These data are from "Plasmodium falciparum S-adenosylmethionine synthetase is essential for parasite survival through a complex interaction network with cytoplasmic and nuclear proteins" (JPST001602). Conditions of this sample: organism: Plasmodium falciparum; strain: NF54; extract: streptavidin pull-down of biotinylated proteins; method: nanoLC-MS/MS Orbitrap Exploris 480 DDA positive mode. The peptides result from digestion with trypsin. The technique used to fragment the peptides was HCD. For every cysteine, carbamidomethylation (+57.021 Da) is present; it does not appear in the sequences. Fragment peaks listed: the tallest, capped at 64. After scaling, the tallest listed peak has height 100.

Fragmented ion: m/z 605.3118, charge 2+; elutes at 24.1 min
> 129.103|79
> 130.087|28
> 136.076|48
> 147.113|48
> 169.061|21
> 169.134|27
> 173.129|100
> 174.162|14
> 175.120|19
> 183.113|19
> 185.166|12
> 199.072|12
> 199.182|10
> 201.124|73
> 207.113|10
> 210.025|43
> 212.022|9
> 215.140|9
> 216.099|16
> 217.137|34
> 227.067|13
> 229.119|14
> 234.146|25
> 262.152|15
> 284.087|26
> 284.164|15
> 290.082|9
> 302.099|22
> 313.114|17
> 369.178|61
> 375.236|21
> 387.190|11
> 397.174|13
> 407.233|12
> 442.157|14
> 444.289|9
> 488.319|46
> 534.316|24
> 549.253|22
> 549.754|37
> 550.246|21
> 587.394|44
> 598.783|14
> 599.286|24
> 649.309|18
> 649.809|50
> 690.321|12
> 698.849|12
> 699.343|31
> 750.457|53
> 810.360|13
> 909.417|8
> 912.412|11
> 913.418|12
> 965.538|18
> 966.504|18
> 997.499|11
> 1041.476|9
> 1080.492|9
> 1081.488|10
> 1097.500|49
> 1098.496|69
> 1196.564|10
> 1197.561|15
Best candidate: EDSQYVIISR, very strong, 99%
Elemental formula: C52H84N14O19 | Calculated mass: 1208.6037 Da | Precursor mass error: +4.4 ppm | Intensity explained: 18% | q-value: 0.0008 | Measured neutral mass: 1208.609 Da | Order not shown by the fragments: E1-D2, S3-Q4
Fragment assignments: 136.076 (imm Y), 175.120 (y1), 227.067 (b2-H2O), 262.152 (y2), 375.236 (y3), 442.157 (b4-H2O), 488.319 (y4), 587.394 (y5), 750.457 (y6), 965.538 (y8)